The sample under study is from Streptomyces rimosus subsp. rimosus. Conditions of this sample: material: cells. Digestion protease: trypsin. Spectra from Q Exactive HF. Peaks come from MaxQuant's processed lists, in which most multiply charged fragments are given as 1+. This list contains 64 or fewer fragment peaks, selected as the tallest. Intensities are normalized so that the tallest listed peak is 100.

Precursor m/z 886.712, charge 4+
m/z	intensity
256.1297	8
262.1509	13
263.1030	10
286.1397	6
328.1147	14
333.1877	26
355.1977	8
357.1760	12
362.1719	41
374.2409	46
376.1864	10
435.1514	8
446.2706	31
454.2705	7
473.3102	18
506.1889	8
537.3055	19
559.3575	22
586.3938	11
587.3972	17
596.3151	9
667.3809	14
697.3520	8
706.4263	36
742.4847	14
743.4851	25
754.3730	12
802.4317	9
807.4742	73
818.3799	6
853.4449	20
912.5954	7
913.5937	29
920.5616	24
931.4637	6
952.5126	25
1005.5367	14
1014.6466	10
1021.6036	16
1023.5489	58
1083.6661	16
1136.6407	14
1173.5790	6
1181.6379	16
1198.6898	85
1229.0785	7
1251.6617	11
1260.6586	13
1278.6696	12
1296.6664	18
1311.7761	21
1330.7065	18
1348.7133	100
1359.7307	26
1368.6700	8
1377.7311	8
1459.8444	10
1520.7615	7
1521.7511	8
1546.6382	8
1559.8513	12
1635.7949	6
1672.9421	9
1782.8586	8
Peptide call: VGEAPAATGVVAPGTVVTIAFDGDPDDTLTFLLASR
Conf.: 99%
Modifications: none | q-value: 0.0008 | Protein: Transcription elongation factor GreA (greA, A0ABY3Z1D4) | Residues: 79-114 | Measured neutral mass: 3542.819 Da | Residues whose order the peaks leave open: V1-E3, P5-T8, P13-T15, V17-A20, G23-D24, S35-R36
Labelled peaks: 1348.71 y12+; 807.47 y7+; 1023.55 b12+; 706.43 y6+; 446.27 y4+; 333.19 y3+; 1359.73 b16-H2O+; 952.51 b11+; 920.56 y8+; 559.36 y5+; 853.44 b10+; 1296.67 y25++; 1330.71 y12-H2O+; 1021.60 y9+; 1136.64 y10+; 1005.54 b12-H2O+; 328.11 DPD internal; 1260.66 b15-H2O+; 262.15 y2+; 357.18 b4+; 754.37 b9+; 1559.85 b18-H2O+; 1278.67 b15+; 1251.66 y11+; 263.10 FD internal; 1672.94 b19-H2O+; 1377.73 b16+; 1782.86 y16+; 256.13 PGT internal; 435.15 FDGD internal; 355.20 PGTV internal; 697.35 b8+; 1520.76 y14+; 454.27 PGTVV internal; 286.14 b3+; 1635.79 y15+